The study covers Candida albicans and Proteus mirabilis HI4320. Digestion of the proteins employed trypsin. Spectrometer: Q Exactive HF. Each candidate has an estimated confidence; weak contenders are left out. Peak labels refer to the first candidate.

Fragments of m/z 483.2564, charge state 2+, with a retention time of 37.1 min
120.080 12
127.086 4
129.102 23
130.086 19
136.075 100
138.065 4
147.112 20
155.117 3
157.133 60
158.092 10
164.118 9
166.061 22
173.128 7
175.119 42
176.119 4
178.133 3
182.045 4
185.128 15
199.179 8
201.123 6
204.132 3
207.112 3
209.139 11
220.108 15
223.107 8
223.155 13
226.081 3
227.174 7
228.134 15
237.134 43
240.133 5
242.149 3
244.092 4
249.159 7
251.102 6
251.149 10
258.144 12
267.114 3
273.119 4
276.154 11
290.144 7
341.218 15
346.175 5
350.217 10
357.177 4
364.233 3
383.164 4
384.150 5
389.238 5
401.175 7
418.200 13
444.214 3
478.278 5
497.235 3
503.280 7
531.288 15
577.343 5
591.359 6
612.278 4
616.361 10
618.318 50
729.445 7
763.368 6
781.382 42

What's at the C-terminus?
Arginine (R)

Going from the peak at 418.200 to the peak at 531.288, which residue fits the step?
That is a gap of 113.088, so it matches leucine or isoleucine (L/I) (residue mass 113.084).

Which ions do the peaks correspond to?
175.119 -> y1, 290.144 -> y2, 418.200 -> y3, 531.288 -> y4, 618.318 -> y5, 781.382 -> y6, 185.128 -> b2, 158.092 -> y1-NH3, 273.119 -> y2-NH3, 401.175 -> y3-NH3, 763.368 -> y6-H2O, 157.133 -> a2, 173.128 -> internal SL-CO, 201.123 -> internal SL, 223.107 -> internal YS-CO, 242.149 -> internal LQ, 244.092 -> internal QD, 251.102 -> internal YS, 357.177 -> internal LQD, 136.075 -> imm. Y

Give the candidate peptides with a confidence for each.
ALYSLQDR - 99%

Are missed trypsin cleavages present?
None.

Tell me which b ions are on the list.
b2.

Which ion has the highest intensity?
m/z 136.075 is labelled imm. Y, which refers to the immonium ion of tyrosine.